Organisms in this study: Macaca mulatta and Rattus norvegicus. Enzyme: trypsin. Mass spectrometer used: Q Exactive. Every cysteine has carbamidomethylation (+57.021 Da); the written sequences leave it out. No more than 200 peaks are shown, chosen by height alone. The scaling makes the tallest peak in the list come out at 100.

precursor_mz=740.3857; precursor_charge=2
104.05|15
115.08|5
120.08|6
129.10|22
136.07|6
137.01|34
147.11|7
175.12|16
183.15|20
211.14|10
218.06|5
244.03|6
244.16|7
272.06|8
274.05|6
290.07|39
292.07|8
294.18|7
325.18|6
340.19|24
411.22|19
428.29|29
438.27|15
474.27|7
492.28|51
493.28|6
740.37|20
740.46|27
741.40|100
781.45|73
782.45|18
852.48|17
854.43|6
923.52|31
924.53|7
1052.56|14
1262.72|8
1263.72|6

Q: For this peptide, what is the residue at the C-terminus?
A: Arginine, written R.

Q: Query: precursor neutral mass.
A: Neutral mass: 1478.757 Da; formula: (m/z − 1.00728) × 2.

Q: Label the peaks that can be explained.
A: y1 = 175.12, y4 = 474.27, y7 = 781.45, y8 = 852.48, y9 = 923.52, y10 = 1052.56, y12 = 1262.72, b2 = 218.06, int. PLE = 340.19, int. PLEA = 411.22, y7 iso1 = 782.45, y9 iso1 = 924.53, y12 iso1 = 1263.72

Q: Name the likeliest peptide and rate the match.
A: GCPLEAAPLPAEVR (confidence 0.99)

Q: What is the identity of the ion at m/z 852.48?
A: The signal at m/z 852.48 is annotated y8: the last 8 residues (APLPAEVR), charge 1+.

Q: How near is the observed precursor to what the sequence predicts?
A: From the calculated m/z, 740.3849, an error of +1.1 ppm follows.

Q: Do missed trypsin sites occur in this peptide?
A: Zero missed sites.

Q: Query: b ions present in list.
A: b2.